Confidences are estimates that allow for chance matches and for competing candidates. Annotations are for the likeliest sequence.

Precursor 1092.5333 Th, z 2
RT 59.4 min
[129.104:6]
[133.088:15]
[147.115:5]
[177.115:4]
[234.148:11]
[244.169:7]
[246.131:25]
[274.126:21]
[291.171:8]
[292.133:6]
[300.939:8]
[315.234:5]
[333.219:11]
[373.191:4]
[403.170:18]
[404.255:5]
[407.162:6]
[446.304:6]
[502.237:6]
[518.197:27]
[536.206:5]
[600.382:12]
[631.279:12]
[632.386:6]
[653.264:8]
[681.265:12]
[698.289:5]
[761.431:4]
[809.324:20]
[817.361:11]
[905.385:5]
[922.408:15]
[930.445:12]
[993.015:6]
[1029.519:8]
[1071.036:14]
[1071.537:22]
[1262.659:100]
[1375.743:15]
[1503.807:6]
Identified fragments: y1-H2O+ at 129.104, y1+ at 147.115, y2+ at 234.148, a2+ at 246.131, b2+ at 274.126, YQ internal at 292.133, y3+ at 333.219, PFQ internal at 373.191, b3+ at 403.170, DYQ internal at 407.162, y4+ at 446.304, PFQE internal at 502.237, b4+ at 518.197, EDYQ internal at 536.206, PFQEE internal at 631.279, y5+ at 632.386, b5+ at 681.265, y6+ at 761.431, b6+ at 809.324, PFQEEW internal at 817.361, b7-NH3+ at 905.385, b7+ at 922.408, y10+ at 1262.659, y11+ at 1375.743, y12+ at 1503.807
What it could be: {"C(+57.02)LEDYQIPFQEEWIVSK": 0.99}
Mods: carbamidomethylation on C1; Formula: C100H146N22O31S; Calculated monoisotopic mass: 2183.0245 Da; Mass error: +12.6 ppm

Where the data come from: Digestion: trypsin. Fragment spectra were generated by HCD and measured on Q Exactive HF-X.